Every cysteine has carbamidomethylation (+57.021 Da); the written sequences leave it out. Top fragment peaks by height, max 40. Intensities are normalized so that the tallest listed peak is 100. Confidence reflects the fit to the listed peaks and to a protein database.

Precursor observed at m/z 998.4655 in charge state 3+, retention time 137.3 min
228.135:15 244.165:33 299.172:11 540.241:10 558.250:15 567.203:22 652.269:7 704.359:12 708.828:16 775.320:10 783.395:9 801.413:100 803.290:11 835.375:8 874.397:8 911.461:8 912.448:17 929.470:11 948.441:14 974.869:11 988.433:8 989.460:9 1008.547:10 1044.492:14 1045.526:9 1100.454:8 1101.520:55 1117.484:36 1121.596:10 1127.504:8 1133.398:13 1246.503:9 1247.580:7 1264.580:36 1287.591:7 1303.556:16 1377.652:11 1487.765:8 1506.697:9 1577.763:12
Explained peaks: b_2 = 228.135, y_2 = 244.165, b_3 = 299.172, internal PPFSE = 558.250, y_6 = 704.359, b_7 = 775.320, y_7-H2O = 783.395, y_7 = 801.413, b_8 = 874.397, y_8-H2O = 911.461, y_8-NH3 = 912.448, y_8 = 929.470, b_9 = 988.433, y_9 = 1044.492, b_10-NH3 = 1100.454, y_10 = 1101.520, b_10 = 1117.484, y_11-NH3 = 1247.580, y_11 = 1264.580, b_11 = 1303.556, y_12 = 1377.652, y_13 = 1506.697, y_14 = 1577.763
Proposed peptide: INATMEDVNEWLAELYGDQPPFSEPK [99%]
PTMs: none; Precursor mass error: -1.8 ppm; Intensity explained: 72%; Backbone bonds with an ion: 17 of 25; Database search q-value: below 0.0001; Neutral mass: 2992.375 Da; Order not shown by the fragments: I1-N2, T4-D7, P21-E24, P25-K26

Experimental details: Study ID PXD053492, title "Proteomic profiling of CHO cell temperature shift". The sample derives from Cricetulus griseus. Sample details: strain: CHO-K1 (monoclonal antibody producing); material: cells; medium: SFM-II; treatment: temperature shift to 31 °C. Protease for the digest: trypsin. Spectra were recorded on Orbitrap Eclipse using HCD fragmentation.